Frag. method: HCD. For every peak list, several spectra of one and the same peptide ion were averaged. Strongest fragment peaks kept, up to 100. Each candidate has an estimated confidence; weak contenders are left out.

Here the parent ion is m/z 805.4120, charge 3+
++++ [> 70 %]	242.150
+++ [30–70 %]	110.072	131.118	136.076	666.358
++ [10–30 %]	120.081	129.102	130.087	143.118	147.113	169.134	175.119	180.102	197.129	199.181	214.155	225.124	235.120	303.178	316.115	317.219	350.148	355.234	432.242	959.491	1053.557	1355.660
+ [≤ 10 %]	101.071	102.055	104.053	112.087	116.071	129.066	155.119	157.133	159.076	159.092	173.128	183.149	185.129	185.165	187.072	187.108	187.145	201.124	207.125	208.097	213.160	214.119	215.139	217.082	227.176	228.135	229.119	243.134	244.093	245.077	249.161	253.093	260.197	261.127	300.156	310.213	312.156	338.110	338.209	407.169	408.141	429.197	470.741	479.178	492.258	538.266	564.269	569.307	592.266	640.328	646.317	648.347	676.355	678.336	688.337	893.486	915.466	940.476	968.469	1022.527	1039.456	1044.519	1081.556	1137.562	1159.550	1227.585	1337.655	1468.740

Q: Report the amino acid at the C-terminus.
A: K, lysine.

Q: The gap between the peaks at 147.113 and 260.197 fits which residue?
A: The residue matching the gap of 113.084 is leucine or isoleucine (L/I), residue mass 113.084.

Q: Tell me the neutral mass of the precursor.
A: Subtract 1.00728 from the m/z and multiply the result by 3: 2413.214 Da.

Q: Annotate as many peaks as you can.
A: 147.11 y1 | 260.20 y2 | 317.22 y3 | 432.24 y4 | 569.31 y5 | 666.36 y6 | 893.49 y9 | 1022.53 y10 | 1137.56 y11 | 242.15 b2 | 355.23 b3 | 968.47 b8 | 1081.56 b9 | 129.10 y1-18 | 130.09 y1-17 | 648.35 y6-18 | 225.12 b2-17 | 338.21 b3-17 | 214.16 a2 | 940.48 a8 | 1053.56 a9 | 228.14 internal GGI | 244.09 internal EGG | 310.21 internal LPV | 312.16 internal PVD | 350.15 internal PHD | 407.17 internal PHDG | 101.07 imm(Q) | 102.06 imm(E) | 110.07 imm(H) | 136.08 imm(Y)

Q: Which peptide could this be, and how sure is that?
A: LQILADEYLPVDEGGIPHDGLK and a sodium ion in place of a proton (+21.982 Da), position not fixed by the fragments (0.99)

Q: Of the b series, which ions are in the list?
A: b2, b3, b8 and b9.

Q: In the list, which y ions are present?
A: y1, y2, y3, y4, y5, y6, y9, y10 and y11.

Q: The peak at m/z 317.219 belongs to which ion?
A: It is y3 at m/z 317.219: the last 3 residues (GLK), charge 1+.